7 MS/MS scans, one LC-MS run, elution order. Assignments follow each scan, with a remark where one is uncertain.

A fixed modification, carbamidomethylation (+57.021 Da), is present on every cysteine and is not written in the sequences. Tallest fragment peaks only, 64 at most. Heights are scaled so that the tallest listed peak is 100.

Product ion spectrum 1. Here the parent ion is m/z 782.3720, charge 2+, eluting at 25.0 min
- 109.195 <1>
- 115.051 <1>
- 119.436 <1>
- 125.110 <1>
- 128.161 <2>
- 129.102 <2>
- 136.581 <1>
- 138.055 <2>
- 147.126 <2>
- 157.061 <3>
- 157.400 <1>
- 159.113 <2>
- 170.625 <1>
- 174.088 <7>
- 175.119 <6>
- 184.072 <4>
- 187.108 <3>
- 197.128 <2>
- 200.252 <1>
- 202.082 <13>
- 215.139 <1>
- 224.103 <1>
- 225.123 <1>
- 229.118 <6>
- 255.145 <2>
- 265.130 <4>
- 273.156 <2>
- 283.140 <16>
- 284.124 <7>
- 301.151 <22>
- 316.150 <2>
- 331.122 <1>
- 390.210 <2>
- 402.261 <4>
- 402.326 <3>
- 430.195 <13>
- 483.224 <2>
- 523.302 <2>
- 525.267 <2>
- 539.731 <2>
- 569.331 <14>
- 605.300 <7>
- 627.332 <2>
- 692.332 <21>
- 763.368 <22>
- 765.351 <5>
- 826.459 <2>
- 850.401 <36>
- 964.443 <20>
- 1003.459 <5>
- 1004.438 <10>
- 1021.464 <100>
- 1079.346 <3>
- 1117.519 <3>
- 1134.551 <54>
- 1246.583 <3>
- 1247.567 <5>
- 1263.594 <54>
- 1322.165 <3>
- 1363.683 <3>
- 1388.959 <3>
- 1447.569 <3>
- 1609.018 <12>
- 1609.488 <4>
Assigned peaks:
175.12: y1 +R
390.21: y4 +GGT
605.30: y6 +TN
692.33: y7 +S
763.37: y8 +A
850.40: y9 +S
964.44: y10 +N
1021.46: y11 +G
1134.55: y12 +L
1263.59: y13 +E
202.08: b2 +NS
301.15: b3 +V
430.20: b4 +E
1003.46: y11-H2O
1004.44: y11-NH3
1117.52: y12-NH3
184.07: b2-H2O
283.14: b3-H2O
284.12: b3-NH3
525.27: b5-H2O
174.09: a2
273.16: a3
115.05: internal GG
159.11: internal SV-CO
187.11: internal SV
229.12: internal VE
316.15: internal SVE
Proposed peptide: NSVELGNSASTNGGTR - 0.99
Modified residues: none
Species: Schistosoma mansoni
Precursor neutral mass: 1562.729 Da

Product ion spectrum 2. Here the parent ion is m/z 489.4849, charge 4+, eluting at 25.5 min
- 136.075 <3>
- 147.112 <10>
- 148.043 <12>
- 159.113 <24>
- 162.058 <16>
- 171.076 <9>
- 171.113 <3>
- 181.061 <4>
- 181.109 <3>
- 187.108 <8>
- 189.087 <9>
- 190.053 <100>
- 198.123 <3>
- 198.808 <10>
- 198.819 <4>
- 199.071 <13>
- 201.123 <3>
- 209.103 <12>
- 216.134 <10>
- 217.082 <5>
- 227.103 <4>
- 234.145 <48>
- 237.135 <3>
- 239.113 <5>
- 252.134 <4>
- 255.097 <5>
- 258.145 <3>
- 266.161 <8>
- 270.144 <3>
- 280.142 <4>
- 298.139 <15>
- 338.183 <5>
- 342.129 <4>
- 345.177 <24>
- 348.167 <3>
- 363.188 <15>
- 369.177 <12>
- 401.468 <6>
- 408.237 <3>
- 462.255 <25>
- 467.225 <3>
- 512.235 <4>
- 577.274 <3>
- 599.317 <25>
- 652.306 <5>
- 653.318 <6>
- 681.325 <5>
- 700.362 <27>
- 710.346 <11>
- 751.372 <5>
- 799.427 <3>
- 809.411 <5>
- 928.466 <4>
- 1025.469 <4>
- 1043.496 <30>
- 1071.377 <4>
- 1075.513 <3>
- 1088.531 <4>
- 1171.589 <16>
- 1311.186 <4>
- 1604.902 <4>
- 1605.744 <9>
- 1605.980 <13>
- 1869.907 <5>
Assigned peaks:
147.11: y1 +K
234.15: y2 +S
363.19: y3 +E
462.26: y4 +V
599.32: y5 +H
700.36: y6 +T
799.43: y7 +V
928.47: y8 +E
1043.50: y9 +D
1171.59: y10 +K
190.05: b1 +[Acetyl]-M[Oxidation]
216.13: y2-H2O
345.18: y3-H2O
255.10: b2-CH4SO
342.13: b3-CH4SO
512.24: b5-CH4SO
162.06: a1
652.31: prec+++
159.11: internal SV-CO
171.11: internal VA
181.11: internal AH-CO
187.11: internal SV
189.09: internal ES-CO
199.07: internal ES-H2O
201.12: internal VT
209.10: internal AH
217.08: internal ES
237.14: internal HV
239.11: internal TH
258.15: internal SVA
266.16: internal HK
280.14: internal AAH
338.18: internal VTH
408.24: internal AAHK
467.23: internal EVTH
Proposed peptide: [Acetyl]-M[Oxidation]ESVAAHKDEVTHVESK - 0.99
Modified residues: acetylation on the N-terminus and oxidation on M1
Precursor neutral mass: 1953.910 Da

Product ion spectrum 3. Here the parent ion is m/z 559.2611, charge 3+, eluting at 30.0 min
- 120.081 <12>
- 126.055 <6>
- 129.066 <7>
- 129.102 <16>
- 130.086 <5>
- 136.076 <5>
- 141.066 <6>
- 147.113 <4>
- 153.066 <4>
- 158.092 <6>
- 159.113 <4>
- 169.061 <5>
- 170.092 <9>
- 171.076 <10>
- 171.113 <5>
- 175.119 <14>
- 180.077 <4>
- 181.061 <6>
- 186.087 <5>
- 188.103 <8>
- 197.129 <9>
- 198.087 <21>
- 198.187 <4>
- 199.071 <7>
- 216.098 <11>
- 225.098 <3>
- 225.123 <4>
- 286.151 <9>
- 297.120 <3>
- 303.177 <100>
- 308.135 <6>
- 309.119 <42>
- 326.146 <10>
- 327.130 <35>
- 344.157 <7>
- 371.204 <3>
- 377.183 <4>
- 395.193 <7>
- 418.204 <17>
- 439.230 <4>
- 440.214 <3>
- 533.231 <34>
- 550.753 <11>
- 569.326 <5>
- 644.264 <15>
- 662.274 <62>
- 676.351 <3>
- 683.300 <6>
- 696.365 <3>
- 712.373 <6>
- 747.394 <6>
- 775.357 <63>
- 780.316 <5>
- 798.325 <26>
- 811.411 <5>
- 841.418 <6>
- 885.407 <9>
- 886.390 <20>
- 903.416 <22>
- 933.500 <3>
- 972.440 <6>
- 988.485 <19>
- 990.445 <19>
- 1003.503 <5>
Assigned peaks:
147.11: y1 +K
371.20: y3 +SH
712.37: y6 +NNI
841.42: y7 +E
988.49: y8 +F
186.09: b2 +AN
129.10: y1-H2O
130.09: y1-NH3
169.06: b2-NH3
158.09: a2
120.08: F immonium
Proposed peptide: ANSNDSVFENNISHK - 0.90
Modified residues: none
Species: Schistosoma mansoni
Precursor neutral mass: 1674.761 Da

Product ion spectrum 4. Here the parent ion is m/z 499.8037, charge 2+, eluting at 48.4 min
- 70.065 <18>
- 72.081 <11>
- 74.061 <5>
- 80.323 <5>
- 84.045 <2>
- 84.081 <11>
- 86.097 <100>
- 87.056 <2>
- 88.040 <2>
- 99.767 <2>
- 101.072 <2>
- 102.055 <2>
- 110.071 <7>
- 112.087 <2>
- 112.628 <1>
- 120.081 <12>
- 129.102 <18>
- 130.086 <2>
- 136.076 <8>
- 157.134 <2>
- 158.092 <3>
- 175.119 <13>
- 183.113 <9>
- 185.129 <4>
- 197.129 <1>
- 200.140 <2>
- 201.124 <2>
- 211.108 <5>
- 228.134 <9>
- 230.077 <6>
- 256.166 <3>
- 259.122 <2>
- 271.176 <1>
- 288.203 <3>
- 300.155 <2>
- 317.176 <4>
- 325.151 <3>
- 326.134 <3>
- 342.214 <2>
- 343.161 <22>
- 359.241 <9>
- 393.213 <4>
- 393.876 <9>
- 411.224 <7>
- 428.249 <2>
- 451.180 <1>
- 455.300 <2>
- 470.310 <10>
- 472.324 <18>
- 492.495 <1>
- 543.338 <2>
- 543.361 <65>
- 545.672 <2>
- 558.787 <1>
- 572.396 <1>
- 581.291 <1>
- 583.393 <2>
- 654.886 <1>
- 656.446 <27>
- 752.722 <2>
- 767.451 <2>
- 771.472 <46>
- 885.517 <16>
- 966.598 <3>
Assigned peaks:
175.12: y1 +R
288.20: y2 +I
359.24: y3 +A
472.32: y4 +L
543.36: y5 +A
656.45: y6 +I
771.47: y7 +D
885.52: y8 +N
228.13: b2 +LN
343.16: b3 +D
158.09: y1-NH3
271.18: y2-NH3
342.21: y3-NH3
455.30: y4-NH3
211.11: b2-NH3
325.15: b3-H2O
326.13: b3-NH3
200.14: a2
157.13: internal IA-CO
185.13: internal IA
230.08: internal ND
256.17: internal ALA
300.16: internal DIA
86.10: L/I immonium
87.06: N immonium
88.04: D immonium
112.09: R-NH3 immonium
Proposed peptide: LNDIALAIR - 0.99
Modified residues: none
Precursor neutral mass: 997.593 Da

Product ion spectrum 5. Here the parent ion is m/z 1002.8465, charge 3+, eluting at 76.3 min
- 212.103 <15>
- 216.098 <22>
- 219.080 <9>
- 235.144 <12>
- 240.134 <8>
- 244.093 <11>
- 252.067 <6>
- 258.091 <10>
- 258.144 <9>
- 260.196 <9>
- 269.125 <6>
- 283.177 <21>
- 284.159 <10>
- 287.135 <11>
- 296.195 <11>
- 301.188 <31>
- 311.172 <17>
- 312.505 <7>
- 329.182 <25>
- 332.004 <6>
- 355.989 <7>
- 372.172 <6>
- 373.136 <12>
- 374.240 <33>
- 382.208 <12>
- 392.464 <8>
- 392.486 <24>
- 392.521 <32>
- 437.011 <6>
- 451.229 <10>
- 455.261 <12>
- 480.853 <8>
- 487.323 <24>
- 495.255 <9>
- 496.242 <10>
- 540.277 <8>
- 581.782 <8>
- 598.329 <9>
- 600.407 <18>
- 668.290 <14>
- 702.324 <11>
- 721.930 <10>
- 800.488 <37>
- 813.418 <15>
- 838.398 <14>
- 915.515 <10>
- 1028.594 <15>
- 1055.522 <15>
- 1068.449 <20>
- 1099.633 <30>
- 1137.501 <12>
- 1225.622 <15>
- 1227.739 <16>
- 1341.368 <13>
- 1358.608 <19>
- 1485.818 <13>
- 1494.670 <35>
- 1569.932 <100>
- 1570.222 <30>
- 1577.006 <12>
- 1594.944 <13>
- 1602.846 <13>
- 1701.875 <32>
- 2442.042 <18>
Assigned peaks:
260.20: y2 +LK
374.24: y3 +N
487.32: y4 +L
600.41: y5 +I
800.49: y7 +AE
915.52: y8 +D
1028.59: y9 +L
1099.63: y10 +A
1227.74: y11 +K
1485.82: y13 +EE
1701.88: y15 +SE
216.10: b3 +AGS
329.18: b4 +I
311.17: b4-H2O
382.21: b5-H2O
540.28: b7-H2O
301.19: a4
240.13: internal GSI-H2O
258.14: internal GSI
373.14: internal NEE
Proposed peptide: AGSIASAVYNEEISEEEKALDAEILNLK - 0.90
Modified residues: none
Species: Schistosoma mansoni
Precursor neutral mass: 3005.518 Da
Probable second peptide in the scan: VYPCPYLAYSNALPVVMDDAVGDGEYK, 3+, precursor 1002.80. Ions: y4 496.24, y6 668.29, y8 838.40, y10 1068.45, y14 1494.67

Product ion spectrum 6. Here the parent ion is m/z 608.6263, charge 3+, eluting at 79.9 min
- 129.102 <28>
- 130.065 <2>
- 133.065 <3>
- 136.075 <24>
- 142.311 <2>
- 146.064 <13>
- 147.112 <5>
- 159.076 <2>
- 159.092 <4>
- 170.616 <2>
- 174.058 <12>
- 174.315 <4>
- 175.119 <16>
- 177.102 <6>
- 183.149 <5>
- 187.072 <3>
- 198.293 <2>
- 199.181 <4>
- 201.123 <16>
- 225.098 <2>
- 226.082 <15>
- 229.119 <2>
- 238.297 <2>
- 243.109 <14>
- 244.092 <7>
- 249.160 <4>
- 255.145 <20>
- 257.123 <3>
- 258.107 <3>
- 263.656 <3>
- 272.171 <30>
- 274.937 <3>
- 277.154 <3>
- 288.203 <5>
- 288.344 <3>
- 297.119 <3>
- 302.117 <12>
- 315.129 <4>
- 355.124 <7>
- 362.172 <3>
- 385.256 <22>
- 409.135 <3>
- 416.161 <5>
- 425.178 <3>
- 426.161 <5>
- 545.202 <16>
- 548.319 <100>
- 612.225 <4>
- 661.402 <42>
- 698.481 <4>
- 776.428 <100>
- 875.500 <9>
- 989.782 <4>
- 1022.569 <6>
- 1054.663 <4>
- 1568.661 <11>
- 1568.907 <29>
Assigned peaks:
175.12: y1 +R
272.17: y2 +P
385.26: y3 +I
548.32: y4 +Y
661.40: y5 +I
776.43: y6 +D
875.50: y7 +V
1022.57: y8 +F
174.06: b1 +[Acetyl]-M
302.12: b2 +Q
416.16: b3 +N
545.20: b4 +E
255.15: y2-NH3
146.06: a1
159.08: internal GE-CO
187.07: internal GE
201.12: internal DI-CO
226.08: internal NE-H2O
229.12: internal DI
243.11: internal QN
244.09: internal NE
249.16: internal IY-CO
258.11: internal EAG
277.15: internal IY
297.12: internal NEA-H2O
315.13: internal NEA
362.17: internal FVD
136.08: Y immonium
Proposed peptide: [Acetyl]-MQNEAGEFVDIYIPR - 0.99
Modified residues: acetylation on the N-terminus
Species: Schistosoma mansoni
Precursor neutral mass: 1822.857 Da

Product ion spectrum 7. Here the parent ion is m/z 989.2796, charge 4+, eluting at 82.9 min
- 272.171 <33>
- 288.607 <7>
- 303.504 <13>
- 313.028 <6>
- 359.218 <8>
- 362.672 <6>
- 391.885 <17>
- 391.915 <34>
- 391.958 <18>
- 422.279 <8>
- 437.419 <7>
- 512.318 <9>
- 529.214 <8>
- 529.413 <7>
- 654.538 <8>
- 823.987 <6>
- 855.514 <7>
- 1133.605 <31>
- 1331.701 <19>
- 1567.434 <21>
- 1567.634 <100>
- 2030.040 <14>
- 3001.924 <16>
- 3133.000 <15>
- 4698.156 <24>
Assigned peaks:
272.17: y2 +PR
1133.61: y9
1331.70: y11 +PT
512.32: b4
855.51: b7 +PVF
2030.04: y18-H2O
Proposed peptide: LRLEPVFTFGQLDKYVFTGPLNSPTPQQYVFVPR - 0.60 or another sequence or form - 0.40
Precursor neutral mass: 3953.089 Da

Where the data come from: Species: Schistosoma mansoni. Sample conditions: material: esophageal fragment; time: adult, 45 days after mouse infection. Enzymatic digestion was performed using trypsin.